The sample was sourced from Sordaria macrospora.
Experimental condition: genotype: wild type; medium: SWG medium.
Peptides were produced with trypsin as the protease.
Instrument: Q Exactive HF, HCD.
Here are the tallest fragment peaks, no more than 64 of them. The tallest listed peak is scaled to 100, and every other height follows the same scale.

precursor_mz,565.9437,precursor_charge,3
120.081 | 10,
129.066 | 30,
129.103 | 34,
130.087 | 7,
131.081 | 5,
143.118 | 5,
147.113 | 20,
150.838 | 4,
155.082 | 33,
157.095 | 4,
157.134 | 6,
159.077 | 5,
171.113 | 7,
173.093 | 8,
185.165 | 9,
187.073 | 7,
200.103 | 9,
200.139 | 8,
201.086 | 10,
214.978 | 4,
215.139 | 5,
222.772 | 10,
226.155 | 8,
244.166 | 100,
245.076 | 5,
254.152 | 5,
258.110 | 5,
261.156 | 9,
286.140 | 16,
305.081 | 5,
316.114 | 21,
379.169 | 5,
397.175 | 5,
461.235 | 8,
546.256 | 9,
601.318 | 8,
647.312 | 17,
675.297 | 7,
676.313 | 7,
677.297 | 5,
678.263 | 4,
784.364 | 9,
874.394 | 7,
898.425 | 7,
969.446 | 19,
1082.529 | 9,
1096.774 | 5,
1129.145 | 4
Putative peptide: AGAEDAVLANHWAEGGK
Confidence in the match: 0.99
Modifications: none
Chemical formula: C73H110N22O25
Monoisotopic mass: 1694.8012 Da
Error: +4.7 ppm
Intensity explained: 39%
Bond coverage: 9 of 16
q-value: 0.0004
Observed mass: 1694.809 Da
Residues whose order the peaks leave open: A1-G2, E4-V7, N10-H11, A13-E14
Assigned peaks:
147.113,y1
261.156,y3
131.081,y3++
461.235,y5
647.312,y6
898.425,y8
969.446,y9
1082.529,y10
129.066,b2
200.103,b3
129.103,y1-H2O
130.087,y1-NH3
258.110,GAE internal
286.140,DAV internal
316.114,AED internal